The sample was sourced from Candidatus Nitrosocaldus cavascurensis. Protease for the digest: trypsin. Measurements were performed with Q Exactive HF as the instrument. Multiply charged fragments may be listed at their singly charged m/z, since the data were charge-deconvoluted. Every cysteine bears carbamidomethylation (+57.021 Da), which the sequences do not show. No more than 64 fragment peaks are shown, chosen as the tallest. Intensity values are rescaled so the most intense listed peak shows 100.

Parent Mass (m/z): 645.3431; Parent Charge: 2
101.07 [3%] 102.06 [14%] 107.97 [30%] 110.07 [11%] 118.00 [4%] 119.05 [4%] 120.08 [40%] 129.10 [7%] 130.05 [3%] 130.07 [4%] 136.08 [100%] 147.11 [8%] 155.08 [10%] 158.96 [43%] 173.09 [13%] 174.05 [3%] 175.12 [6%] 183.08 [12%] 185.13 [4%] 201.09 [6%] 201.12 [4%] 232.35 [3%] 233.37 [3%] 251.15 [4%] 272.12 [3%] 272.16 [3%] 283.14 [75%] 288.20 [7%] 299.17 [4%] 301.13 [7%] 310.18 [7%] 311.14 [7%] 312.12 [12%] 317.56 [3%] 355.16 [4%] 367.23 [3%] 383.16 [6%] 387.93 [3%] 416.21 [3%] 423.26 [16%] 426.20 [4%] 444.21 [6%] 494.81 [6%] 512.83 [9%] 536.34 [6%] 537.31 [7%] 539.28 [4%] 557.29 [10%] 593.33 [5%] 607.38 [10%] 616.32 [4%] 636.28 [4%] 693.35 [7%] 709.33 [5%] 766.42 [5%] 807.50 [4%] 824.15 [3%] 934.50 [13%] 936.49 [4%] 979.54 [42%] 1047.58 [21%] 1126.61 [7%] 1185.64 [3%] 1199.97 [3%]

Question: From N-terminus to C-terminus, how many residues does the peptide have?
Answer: 11 residues in total.

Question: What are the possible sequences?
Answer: YFGDSIAILYK
P(correct): 99%

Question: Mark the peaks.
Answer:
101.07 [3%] [none] 102.06 [14%] [none] 107.97 [30%] [none] 110.07 [11%] [none] 118.00 [4%] [none] 119.05 [4%] [none] 120.08 [40%] [imm(F)] 129.10 [7%] [y(1)-H2O+] 130.05 [3%] [none] 130.07 [4%] [none] 136.08 [100%] [imm(Y)] 147.11 [8%] [y(1)+] 155.08 [10%] [none] 158.96 [43%] [none] 173.09 [13%] [none] 174.05 [3%] [none] 175.12 [6%] [none] 183.08 [12%] [none] 185.13 [4%] [int IA] 201.09 [6%] [none] 201.12 [4%] [int SI] 232.35 [3%] [none] 233.37 [3%] [none] 251.15 [4%] [none] 272.12 [3%] [none] 272.16 [3%] [int SIA] 283.14 [75%] [a(2)+] 288.20 [7%] [none] 299.17 [4%] [none] 301.13 [7%] [none] 310.18 [7%] [y(2)+] 311.14 [7%] [b(2)+] 312.12 [12%] [none] 317.56 [3%] [none] 355.16 [4%] [none] 367.23 [3%] [none] 383.16 [6%] [none] 387.93 [3%] [none] 416.21 [3%] [none] 423.26 [16%] [y(3)+] 426.20 [4%] [none] 444.21 [6%] [none] 494.81 [6%] [none] 512.83 [9%] [none] 536.34 [6%] [y(4)+] 537.31 [7%] [none] 539.28 [4%] [none] 557.29 [10%] [none] 593.33 [5%] [none] 607.38 [10%] [y(5)+] 616.32 [4%] [none] 636.28 [4%] [none] 693.35 [7%] [none] 709.33 [5%] [none] 766.42 [5%] [none] 807.50 [4%] [y(7)+] 824.15 [3%] [none] 934.50 [13%] [none] 936.49 [4%] [none] 979.54 [42%] [y(9)+] 1047.58 [21%] [none] 1126.61 [7%] [y(10)+] 1185.64 [3%] [none] 1199.97 [3%] [none]